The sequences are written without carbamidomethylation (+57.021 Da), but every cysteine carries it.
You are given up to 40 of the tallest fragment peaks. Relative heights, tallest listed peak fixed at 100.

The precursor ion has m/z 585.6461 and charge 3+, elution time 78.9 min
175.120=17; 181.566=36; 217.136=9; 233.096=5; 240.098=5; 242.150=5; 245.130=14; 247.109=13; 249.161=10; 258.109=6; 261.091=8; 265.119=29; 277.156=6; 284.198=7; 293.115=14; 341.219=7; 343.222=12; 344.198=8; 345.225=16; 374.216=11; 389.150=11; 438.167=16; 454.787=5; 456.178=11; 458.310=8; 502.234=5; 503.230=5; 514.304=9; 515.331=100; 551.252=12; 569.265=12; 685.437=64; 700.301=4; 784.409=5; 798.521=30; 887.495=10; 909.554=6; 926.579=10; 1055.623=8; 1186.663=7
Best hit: EYYLMEQLK(+42.01)GIK(+42.01)R - 90%
Mods: acetylation on K9 and acetylation on K12; Calculated monoisotopic mass: 1753.9073 Da; Explained intensity: 78%; Backbone bonds with an ion: 11 of 12; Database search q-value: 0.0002; From protein: Lon protease homolog, mitochondrial (PIM1, P36775); Organism: Saccharomyces cerevisiae; Neutral mass: 1753.916 Da; Order not fixed by the main ion series: E1-Y2
Ion assignments:
175.120 y1
233.096 internal ME-CO
240.098 internal EQ-H2O
242.150 internal QL
249.161 internal YL-CO
258.109 internal EQ
261.091 internal ME
265.119 a2
277.156 internal YL
284.198 internal LK(+42.01)
293.115 b2
341.219 internal LK(+42.01)G
343.222 y5 2+
345.225 y2
389.150 internal MEQ
438.167 b3-H2O
456.178 b3
458.310 y3
502.234 internal LMEQ
515.331 y4
551.252 b4-H2O
569.265 b4
685.437 y5
700.301 b5
798.521 y6
909.554 y7-NH3
926.579 y7
1055.623 y8
1186.663 y9

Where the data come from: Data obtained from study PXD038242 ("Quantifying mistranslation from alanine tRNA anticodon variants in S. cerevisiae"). The sample analysed here came from Saccharomyces cerevisiae. Recorded for this sample: material: cells; medium: medium lacking leucine and uracil. Proteins were subjected to digestion with trypsin. The peptide ions were fragmented by HCD; the mass spectrometer was Orbitrap Eclipse.